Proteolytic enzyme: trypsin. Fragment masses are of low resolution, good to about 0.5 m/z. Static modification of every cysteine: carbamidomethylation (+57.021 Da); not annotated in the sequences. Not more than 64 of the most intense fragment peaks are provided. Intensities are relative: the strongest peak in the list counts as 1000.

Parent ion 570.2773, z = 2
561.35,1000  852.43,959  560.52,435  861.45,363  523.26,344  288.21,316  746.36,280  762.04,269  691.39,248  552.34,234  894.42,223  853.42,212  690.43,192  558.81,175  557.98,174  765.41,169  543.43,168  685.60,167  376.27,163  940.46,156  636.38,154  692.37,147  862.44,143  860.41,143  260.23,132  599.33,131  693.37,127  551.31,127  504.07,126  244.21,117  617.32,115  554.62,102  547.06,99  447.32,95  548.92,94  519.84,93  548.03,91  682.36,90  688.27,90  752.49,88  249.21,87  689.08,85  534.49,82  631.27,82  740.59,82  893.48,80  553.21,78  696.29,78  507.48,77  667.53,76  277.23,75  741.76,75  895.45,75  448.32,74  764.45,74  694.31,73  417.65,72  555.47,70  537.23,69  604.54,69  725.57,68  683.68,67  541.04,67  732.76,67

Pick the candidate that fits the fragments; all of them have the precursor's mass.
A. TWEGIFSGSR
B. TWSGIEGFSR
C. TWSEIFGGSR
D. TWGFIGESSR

C - TWSEIFGGSR.

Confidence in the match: confident
Interpreted peaks: 376.27 = y4; 523.26 = y5 +F; 636.38 = y6 +I; 765.41 = y7 +E; 852.43 = y8 +S; 519.84 = y9^2 +W; 288.21 = b2 +TW; 617.32 = b5 +SEI; 764.45 = b6 +F; 244.21 = y2-18; 599.33 = b5-18; 746.36 = b6-18; 860.41 = b8-18; 260.23 = a2; 561.35 = parent-18^2; 853.42 = y8 iso1